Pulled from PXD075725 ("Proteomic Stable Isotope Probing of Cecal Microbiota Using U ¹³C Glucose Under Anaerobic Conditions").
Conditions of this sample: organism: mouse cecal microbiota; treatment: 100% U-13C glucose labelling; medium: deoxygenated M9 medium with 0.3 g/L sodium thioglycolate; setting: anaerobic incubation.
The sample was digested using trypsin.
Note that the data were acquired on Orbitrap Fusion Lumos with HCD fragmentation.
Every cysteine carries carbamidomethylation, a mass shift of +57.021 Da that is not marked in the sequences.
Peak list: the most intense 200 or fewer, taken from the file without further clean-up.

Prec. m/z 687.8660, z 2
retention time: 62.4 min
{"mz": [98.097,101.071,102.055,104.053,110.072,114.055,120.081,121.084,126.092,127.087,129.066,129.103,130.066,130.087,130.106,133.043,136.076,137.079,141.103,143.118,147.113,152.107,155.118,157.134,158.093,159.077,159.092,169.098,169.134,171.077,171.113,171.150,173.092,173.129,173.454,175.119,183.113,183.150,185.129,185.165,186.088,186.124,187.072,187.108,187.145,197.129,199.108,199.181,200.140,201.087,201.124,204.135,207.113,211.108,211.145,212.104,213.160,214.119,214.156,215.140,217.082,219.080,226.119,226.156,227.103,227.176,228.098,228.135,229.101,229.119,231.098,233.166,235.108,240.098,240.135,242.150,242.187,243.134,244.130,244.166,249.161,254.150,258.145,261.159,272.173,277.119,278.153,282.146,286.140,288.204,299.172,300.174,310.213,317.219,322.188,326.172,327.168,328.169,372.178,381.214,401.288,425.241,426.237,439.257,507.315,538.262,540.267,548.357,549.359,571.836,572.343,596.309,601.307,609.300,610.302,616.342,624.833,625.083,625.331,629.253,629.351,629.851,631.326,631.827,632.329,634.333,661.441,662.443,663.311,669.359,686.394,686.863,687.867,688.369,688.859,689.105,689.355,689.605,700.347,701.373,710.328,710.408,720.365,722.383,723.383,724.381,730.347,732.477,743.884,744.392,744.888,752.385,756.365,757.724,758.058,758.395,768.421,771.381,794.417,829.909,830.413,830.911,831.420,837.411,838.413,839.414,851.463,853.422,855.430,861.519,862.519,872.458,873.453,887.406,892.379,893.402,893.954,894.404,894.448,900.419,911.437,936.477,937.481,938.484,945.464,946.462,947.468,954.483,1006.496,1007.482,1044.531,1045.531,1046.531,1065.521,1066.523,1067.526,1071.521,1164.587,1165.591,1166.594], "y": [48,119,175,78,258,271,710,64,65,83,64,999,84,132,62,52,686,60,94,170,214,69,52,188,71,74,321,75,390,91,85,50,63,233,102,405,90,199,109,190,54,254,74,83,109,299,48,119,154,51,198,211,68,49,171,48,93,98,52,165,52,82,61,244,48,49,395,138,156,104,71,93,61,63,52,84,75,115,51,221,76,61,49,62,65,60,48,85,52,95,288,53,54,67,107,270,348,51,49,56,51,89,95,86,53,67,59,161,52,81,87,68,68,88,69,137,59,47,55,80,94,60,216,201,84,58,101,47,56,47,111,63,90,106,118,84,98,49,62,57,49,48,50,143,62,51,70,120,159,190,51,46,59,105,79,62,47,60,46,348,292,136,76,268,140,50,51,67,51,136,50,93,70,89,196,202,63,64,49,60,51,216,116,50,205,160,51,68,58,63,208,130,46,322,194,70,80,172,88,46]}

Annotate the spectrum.
m/z 120.081: imm(F)
m/z 175.119: y1
m/z 1065.521: y9
m/z 837.411: y7
m/z 631.326: y11++
m/z 936.477: y8
m/z 631.827: y11++ iso1
m/z 183.150: a2
m/z 1066.523: y9 iso1
m/z 102.055: imm(E)
m/z 1164.587: y10
m/z 211.145: b2
m/z 722.383: y6
m/z 838.413: y7 iso1
m/z 937.481: y8 iso1
m/z 322.188: y2
m/z 688.369: precursor++ iso1
m/z 687.867: precursor++
m/z 609.300: y5
m/z 1165.591: y10 iso1
m/z 439.257: b4
m/z 632.329: y11++ iso2
m/z 158.093: y1-NH3
m/z 1067.526: y9 iso2
m/z 610.302: y5 iso1
m/z 538.262: y4
m/z 121.084: imm(F) iso1
m/z 723.383: y6 iso1
m/z 310.213: b3
m/z 724.381: y6 iso2
m/z 938.484: y8 iso2
m/z 839.414: y7 iso2
m/z 1166.594: y10 iso2

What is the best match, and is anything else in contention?
  IPVEVDLASEFR (prob. 99%)
Further peaks fit a co-eluting peptide: SGVTHFAAENGEEALFIIR, charge 3, m/z 687.68; its peaks: b3 244.130, y2 288.204, y3 401.288, y4 548.357, y5 661.441, b7 700.347, y6 732.477, b8 771.381, y7 861.519, b9 900.419